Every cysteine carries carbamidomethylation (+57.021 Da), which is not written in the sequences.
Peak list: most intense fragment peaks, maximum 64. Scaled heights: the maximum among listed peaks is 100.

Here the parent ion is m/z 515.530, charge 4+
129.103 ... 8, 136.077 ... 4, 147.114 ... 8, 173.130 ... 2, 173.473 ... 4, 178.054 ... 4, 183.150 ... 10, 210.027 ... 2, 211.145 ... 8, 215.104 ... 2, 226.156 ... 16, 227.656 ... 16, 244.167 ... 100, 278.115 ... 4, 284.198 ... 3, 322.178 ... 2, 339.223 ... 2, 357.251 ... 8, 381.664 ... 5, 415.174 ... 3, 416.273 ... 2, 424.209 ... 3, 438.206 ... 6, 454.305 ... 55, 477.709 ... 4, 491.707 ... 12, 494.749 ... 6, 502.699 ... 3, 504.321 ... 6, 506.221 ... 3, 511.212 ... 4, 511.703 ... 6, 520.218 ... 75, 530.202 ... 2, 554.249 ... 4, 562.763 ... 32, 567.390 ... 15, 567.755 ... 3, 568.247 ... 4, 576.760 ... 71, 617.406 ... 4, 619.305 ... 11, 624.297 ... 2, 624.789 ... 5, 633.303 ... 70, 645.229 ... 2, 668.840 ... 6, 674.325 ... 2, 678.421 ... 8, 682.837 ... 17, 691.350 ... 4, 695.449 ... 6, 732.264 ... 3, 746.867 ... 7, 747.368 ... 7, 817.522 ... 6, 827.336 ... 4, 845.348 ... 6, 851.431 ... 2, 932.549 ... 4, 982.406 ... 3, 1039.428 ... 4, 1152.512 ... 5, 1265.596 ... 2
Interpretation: YNHDDSIHGILVQLPLPK
Match probability: 99%
Monoisotopic mass: 2058.0898 Da | Explained intensity: 82% | Cleavages seen: 16 of 17 | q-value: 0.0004 | Protein match: Bifunctional protein FolD (folD, Q1Q648) | Position in protein: 86-103 | Protein's organism: Kuenenia stuttgartiensis | Neutral mass: 2058.091 Da
Annotation: 129.103 (y1-H2O), 136.077 (imm. Y), 147.114 (y1), 183.150 (int. LP-CO), 211.145 (int. LP), 226.156 (y2-H2O), 227.656 (y4^2), 244.167 (y2), 278.115 (b2), 284.198 (y5^2), 357.251 (y3), 415.174 (b3), 454.305 (y4), 491.707 (b8^2), 511.212 (b9-H2O^2), 511.703 (b9-NH3^2), 520.218 (b9^2), 530.202 (b4), 567.390 (y5), 567.755 (b10-H2O^2), 568.247 (b10-NH3^2), 576.760 (b10^2), 624.297 (b11-H2O^2), 624.789 (b11-NH3^2), 633.303 (b11^2), 645.229 (b5), 674.325 (b12-NH3^2), 678.421 (y6-NH3), 682.837 (b12^2), 695.449 (y6), 732.264 (b6), 746.867 (b13^2), 747.368 (b13^2 13C), 827.336 (b7-H2O), 845.348 (b7), 982.406 (b8), 1039.428 (b9), 1152.512 (b10), 1265.596 (b11)

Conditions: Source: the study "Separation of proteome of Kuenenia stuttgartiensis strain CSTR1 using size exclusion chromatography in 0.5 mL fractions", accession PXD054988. Sample species: Candidatus Kuenenia stuttgartensis. The sample: run type: fraction series; strain: CSTR1; material: cell extract; extract: size exclusion fraction F18 (0.5 mL); fraction: F18. The protein sample was treated with trypsin for digestion. These are HCD spectra acquired on Orbitrap Fusion.